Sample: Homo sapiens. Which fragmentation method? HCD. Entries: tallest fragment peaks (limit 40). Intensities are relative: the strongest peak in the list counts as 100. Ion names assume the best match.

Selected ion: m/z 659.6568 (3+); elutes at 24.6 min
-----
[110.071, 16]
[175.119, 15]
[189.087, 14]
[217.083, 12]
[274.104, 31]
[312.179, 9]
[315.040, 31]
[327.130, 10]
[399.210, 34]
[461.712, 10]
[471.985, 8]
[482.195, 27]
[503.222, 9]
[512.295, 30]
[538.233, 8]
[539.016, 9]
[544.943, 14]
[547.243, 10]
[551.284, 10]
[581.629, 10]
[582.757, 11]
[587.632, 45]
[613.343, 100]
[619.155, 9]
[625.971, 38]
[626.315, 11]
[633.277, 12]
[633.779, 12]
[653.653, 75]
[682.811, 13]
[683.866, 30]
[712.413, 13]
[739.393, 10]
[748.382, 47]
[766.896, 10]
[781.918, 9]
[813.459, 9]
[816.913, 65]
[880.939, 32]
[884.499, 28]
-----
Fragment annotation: 175.119 -> y1 +R; 312.179 -> y2 +H; 399.210 -> y3 +S; 512.295 -> y4 +I; 613.343 -> y5 +T; 712.413 -> y6 +V; 813.459 -> y7 +T; 884.499 -> y8 +A; 683.866 -> y13^2+; 748.382 -> y14^2+ +E; 816.913 -> y15^2+ +H; 880.939 -> y17^2+ +GA; 587.632 -> y17^3+; 625.971 -> y18^3+ +D; 217.083 -> b2 +TD; 274.104 -> b3 +G; 482.195 -> b5 +AH; 547.243 -> b11^2+; 582.757 -> b12^2+ +A; 633.277 -> b13^2+ +T; 682.811 -> b14^2+ +V; 739.393 -> y14-H2O^2+; 327.130 -> b4-H2O; 538.233 -> b11-H2O^2+; 189.087 -> a2; 653.653 -> precursor-H2O^3+; 110.071 -> imm. H; 633.779 -> b13^2+ isotope
Top hit: TDGAHERPGGDATVTISHR
Confidence: 0.99
Modifications: none
Explained intensity: 85%
Protein match: Bifunctional methylenetetrahydrofolate dehydrogenase/cyclohydrolase, mitochondrial (MTHFD2, P13995)
Position in protein: 215-233
Observed mass: 1975.949 Da